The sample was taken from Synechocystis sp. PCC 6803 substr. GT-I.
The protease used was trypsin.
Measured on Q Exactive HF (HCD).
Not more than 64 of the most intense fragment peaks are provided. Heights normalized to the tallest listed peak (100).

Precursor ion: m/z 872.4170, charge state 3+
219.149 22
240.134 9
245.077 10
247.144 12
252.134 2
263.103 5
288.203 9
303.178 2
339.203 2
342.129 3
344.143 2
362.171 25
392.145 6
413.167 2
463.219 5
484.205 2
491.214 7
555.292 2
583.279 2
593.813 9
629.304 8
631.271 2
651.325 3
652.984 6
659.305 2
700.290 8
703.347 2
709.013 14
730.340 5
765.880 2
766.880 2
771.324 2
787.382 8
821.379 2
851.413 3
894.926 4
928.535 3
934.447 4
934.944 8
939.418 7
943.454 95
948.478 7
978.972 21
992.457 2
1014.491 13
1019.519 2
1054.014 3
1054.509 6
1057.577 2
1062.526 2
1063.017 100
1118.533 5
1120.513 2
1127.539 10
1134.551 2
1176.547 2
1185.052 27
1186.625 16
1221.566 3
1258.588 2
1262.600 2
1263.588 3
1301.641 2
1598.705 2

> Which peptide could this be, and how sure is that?
VFDEPAAPSQGSQN[Deamidated]EEGGRQIELR
Confidence: 0.99

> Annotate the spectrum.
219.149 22 a2
240.134 9 int(PAA)
245.077 10 int(DE)
247.144 12 b2
252.134 2 n/a
263.103 5 int(FD)
288.203 9 y2
303.178 2 n/a
339.203 2 n/a
342.129 3 int(DEP)
344.143 2 n/a
362.171 25 b3
392.145 6 int(FDE)
413.167 2 int(DEPA)
463.219 5 a4
484.205 2 n/a
491.214 7 b4
555.292 2 n/a
583.279 2 n/a
593.813 9 y10²⁺
629.304 8 n/a
631.271 2 n/a
651.325 3 y11²⁺
652.984 6 n/a
659.305 2 b6
700.290 8 n/a
703.347 2 n/a
709.013 14 n/a
730.340 5 b7
765.880 2 n/a
766.880 2 n/a
771.324 2 n/a
787.382 8 y14²⁺
821.379 2 n/a
851.413 3 y15²⁺
894.926 4 y16²⁺
928.535 3 y8
934.447 4 y17-H2O²⁺
934.944 8 y17-NH3²⁺
939.418 7 n/a
943.454 95 y17²⁺
948.478 7 n/a
978.972 21 y18²⁺
992.457 2 n/a
1014.491 13 y19²⁺
1019.519 2 n/a
1054.014 3 y20-H2O²⁺
1054.509 6 y20-NH3²⁺
1057.577 2 y9
1062.526 2 n/a
1063.017 100 y20²⁺
1118.533 5 y21-H2O²⁺
1120.513 2 n/a
1127.539 10 y21²⁺
1134.551 2 n/a
1176.547 2 y22-NH3²⁺
1185.052 27 y22²⁺
1186.625 16 y10
1221.566 3 n/a
1258.588 2 y23²⁺
1262.600 2 n/a
1263.588 3 n/a
1301.641 2 y11
1598.705 2 n/a

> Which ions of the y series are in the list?
y2, y8, y9, y10, y11, y14, y15, y16, y17, y18, y19, y20, y21, y22 and y23.

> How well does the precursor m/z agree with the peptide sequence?
The mass error is +1.2 ppm, as the calculated m/z is 872.4159.

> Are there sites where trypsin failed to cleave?
1 found, after R19.